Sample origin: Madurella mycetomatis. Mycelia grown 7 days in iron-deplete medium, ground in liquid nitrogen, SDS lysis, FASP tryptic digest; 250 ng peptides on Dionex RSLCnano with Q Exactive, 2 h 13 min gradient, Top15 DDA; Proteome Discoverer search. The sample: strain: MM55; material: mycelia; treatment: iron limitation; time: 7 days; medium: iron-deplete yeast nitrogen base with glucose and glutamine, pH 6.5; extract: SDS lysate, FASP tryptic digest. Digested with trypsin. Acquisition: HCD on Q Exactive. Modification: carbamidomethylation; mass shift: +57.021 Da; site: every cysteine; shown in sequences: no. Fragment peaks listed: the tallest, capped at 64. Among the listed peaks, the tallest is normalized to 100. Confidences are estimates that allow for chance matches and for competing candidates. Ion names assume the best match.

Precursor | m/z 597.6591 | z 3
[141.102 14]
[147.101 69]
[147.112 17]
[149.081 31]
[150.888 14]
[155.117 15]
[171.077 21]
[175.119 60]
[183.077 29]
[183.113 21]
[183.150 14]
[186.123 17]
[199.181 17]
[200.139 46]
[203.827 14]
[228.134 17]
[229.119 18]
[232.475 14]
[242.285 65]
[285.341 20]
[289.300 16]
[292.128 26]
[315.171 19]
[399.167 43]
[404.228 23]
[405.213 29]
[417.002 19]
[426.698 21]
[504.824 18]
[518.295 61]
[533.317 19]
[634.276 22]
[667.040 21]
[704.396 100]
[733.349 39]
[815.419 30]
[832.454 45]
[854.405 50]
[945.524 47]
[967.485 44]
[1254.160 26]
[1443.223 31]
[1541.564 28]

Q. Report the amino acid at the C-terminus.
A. Arginine, i.e. R.

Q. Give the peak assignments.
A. 175.119 -> y1+; 405.213 -> y3+; 518.295 -> y4+; 704.396 -> y6+; 832.454 -> y7+; 229.119 -> b2+; 733.349 -> b6+; 815.419 -> y7-NH3+

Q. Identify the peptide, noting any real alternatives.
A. LDYQNVLIQSVLTER, almost certain, 99%

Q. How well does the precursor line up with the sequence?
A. The calculated m/z equals 597.6597; accordingly, the error equals -1.1 ppm.

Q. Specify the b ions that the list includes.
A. b2 and b6.